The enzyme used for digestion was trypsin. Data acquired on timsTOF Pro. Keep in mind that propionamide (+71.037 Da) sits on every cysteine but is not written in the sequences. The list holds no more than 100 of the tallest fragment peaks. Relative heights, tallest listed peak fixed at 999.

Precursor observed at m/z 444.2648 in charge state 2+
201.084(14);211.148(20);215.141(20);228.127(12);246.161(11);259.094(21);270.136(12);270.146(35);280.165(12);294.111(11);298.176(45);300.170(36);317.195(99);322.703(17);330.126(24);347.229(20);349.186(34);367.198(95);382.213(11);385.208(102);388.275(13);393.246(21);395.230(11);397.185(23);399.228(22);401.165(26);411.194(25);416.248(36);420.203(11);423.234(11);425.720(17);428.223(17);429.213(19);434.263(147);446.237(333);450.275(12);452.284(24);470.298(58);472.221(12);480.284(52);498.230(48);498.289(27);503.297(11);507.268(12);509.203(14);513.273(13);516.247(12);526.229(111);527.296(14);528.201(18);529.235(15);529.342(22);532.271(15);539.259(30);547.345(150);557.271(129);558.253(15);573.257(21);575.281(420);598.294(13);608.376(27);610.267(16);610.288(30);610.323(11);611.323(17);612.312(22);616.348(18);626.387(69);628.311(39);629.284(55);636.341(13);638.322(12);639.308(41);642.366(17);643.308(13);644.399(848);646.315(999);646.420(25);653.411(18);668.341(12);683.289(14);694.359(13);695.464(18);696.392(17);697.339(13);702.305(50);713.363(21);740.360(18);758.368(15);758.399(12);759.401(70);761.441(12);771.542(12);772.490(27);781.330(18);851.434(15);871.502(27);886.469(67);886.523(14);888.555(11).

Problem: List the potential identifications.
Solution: DKPLSSIK (confident, 99%)

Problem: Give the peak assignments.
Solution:
ion	m/z
y3+	347.229
y4+	434.263
y5+	547.345
y6+	644.399
y6++	322.703
y7+	772.490
y4-H2O+	416.248
y6-H2O+	626.387
b6-H2O+	610.323
internal PLS-H2O	280.165
internal PLS	298.176
internal PLSS	385.208